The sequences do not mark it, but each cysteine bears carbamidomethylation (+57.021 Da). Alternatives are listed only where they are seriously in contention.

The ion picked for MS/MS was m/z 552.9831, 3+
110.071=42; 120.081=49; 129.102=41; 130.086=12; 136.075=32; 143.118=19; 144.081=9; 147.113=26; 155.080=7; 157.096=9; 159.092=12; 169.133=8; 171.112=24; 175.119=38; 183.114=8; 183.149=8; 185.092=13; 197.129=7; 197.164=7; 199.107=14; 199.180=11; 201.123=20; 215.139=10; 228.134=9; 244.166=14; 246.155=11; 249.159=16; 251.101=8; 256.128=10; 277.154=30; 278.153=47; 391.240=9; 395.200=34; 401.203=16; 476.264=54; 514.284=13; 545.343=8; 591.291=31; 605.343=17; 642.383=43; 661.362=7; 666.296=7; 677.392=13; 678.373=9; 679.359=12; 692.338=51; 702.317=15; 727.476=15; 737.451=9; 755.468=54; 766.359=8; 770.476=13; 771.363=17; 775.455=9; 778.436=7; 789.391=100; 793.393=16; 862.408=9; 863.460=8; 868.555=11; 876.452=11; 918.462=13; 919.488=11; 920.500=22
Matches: {"KLLTGELLPTDGMIR": "secure, 99%"}
Mods: none | Molecular formula: C73H129N19O22S | Calculated mass: 1655.9280 Da | Intensity explained: 37% | Cleavages seen: 7 of 14 | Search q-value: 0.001 | Taxon: Mus musculus | Termini: one end was not made by the enzyme | Stretches of unproven order: K1-E6, G12-I14
Peak labels:
| m/z | ion |
|---|---|
| 175.12 | y1 |
| 476.26 | y4 |
| 591.29 | y5 |
| 692.34 | y6 |
| 789.39 | y7 |
| 395.20 | y7²⁺ |
| 642.38 | b6 |
| 755.47 | b7 |
| 868.56 | b8 |
| 169.13 | b3-H2O²⁺ |
| 737.45 | b7-H2O |
| 727.48 | a7 |
| 401.20 | int LTGE |

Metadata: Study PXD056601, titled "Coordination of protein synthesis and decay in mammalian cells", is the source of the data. Sample species: Mus musculus. The proteins had been digested by trypsin. Acquisition: HCD on Orbitrap Exploris 480.